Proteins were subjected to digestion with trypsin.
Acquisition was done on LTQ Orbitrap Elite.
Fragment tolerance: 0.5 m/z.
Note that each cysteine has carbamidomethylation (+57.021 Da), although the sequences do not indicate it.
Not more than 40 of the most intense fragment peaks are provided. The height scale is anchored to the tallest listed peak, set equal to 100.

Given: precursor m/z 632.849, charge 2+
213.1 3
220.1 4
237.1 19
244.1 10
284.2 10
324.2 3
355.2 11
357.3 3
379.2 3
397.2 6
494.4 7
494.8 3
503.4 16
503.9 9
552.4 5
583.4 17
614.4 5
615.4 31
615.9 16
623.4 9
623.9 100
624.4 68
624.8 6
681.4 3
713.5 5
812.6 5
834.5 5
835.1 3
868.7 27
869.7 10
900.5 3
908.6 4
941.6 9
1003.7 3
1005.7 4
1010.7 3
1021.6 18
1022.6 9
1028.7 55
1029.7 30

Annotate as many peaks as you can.
244.1 y2, 713.5 y6, 812.6 y7, 941.6 y8, 1028.7 y9, 583.4 y10^2, 237.1 b2, 324.2 b3, 552.4 b5, 681.4 b6, 908.6 b8, 1021.6 b9, 1010.7 y9-H2O, 1003.7 b9-H2O, 623.9 precursor-H2O^2, 1022.6 b9 iso1, 1029.7 y9 iso1

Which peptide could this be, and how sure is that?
{"VHSEVENILPK": "99%"}

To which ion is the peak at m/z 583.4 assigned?
The m/z 583.4 peak is y10^2, meaning the last 10 residues (HSEVENILPK), charge 2+.